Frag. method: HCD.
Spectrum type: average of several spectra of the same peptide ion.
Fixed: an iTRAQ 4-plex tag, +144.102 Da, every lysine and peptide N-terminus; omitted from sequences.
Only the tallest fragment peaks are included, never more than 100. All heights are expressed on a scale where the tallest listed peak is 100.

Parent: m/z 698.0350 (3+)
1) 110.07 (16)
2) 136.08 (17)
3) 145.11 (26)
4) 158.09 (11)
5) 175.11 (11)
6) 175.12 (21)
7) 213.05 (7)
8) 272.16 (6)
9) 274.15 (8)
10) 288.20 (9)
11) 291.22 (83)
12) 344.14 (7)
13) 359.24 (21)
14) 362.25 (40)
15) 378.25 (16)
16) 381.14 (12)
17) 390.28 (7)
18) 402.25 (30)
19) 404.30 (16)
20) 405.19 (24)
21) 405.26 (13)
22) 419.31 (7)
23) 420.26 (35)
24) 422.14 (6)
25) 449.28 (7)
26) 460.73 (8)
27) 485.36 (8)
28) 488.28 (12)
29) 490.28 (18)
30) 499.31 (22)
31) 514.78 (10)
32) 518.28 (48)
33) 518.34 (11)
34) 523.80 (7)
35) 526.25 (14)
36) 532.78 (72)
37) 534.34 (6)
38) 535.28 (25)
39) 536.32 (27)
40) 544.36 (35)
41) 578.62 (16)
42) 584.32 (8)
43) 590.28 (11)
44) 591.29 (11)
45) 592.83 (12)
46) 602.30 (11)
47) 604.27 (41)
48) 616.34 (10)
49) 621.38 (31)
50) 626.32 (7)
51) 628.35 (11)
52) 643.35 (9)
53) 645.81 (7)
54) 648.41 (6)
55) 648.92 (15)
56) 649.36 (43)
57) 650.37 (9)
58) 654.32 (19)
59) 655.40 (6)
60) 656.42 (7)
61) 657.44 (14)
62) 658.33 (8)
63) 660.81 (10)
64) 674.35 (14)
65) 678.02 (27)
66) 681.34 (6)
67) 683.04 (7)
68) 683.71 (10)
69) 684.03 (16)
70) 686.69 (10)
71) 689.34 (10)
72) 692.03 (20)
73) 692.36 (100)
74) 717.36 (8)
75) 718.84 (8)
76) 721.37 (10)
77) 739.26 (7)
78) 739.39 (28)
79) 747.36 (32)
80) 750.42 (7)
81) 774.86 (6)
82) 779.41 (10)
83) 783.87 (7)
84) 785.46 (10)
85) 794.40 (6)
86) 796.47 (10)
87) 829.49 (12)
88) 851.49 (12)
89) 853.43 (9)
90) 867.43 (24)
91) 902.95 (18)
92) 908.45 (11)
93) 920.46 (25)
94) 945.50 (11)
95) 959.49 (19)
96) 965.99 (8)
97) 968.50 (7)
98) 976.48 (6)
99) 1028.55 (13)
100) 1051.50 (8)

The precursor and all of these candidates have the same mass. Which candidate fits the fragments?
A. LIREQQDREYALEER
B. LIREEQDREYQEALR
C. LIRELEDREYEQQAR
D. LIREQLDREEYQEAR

The peptide is LIREEQDREYQEALR (B).

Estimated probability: 0.99
Peak labels: 136.08: imm. Y | 145.11: whole tag | 158.09: y1-NH3 | 175.12: y1 | 288.20: y2 | 359.24: y3 | 488.28: y4 | 514.78: b7^2+ | 532.78: y8^2+ | 584.32: b8-NH3^2+ | 592.83: b8^2+ | 616.34: y5 | 645.81: y10-NH3^2+ | 654.32: y10^2+ | 656.42: b4 | 692.03: precursor-H2O^3+ | 692.36: precursor-NH3^3+ | 718.84: y11^2+ | 779.41: y6 | 785.46: b5 | 794.40: b11-NH3^2+ | 867.43: b12^2+ | 902.95: b13^2+ | 908.45: y7 | 959.49: b14^2+ | 1028.55: b7